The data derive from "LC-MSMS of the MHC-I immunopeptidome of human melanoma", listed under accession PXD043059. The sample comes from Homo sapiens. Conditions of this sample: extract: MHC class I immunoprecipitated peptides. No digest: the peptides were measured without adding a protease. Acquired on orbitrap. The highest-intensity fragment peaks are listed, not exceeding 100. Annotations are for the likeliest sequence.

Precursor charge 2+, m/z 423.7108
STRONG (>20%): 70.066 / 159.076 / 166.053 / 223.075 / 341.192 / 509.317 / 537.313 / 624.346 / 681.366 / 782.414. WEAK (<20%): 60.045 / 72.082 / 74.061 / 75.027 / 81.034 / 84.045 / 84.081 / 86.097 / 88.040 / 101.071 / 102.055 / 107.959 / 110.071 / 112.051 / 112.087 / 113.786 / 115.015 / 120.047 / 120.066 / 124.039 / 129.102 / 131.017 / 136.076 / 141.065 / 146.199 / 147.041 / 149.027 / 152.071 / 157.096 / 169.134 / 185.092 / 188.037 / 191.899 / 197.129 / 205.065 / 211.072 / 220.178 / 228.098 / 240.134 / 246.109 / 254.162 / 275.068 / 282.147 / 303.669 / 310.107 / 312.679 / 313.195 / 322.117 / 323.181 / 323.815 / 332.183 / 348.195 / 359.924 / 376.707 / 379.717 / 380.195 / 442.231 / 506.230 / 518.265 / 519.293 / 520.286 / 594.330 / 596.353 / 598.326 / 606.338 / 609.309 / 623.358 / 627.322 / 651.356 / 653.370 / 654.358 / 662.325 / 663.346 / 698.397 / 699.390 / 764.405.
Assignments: y1 at 166.05; y2 at 223.08; y3 at 310.11; y5 at 506.23; y6 at 662.33; y7 2+ at 380.20; b2 at 185.09; b3 at 341.19; b5 at 537.31; b6 at 624.35; b6 2+ at 312.68; b7 at 681.37; y1-CH4SO at 102.06; y2-CH4SO at 159.08; y2-H2O at 205.07; y3-CH4SO at 246.11; y5-CH4SO at 442.23; y7-CH4SO 2+ at 348.20; b3-H2O at 323.18; b5-NH3 at 520.29; b6-H2O at 606.34; b6-H2O 2+ at 303.67; b7-H2O 2+ at 332.18; a1 at 60.05; a2 at 157.10; a3 at 313.20; a5 at 509.32; a6 at 596.35; a7 at 653.37; int(PV-CO) at 169.13; int(PV) at 197.13; int(PR) at 254.16; Imm-P at 70.07; Imm-V at 72.08; Imm-R-NH3 at 112.09
Peptide: SPRPVSGM[Oxidation] - firm
Elemental formula: C34H59N11O12S; Monoisotopic mass: 845.4065 Da; Mass error: +0.6 ppm; Matched intensity: 68%; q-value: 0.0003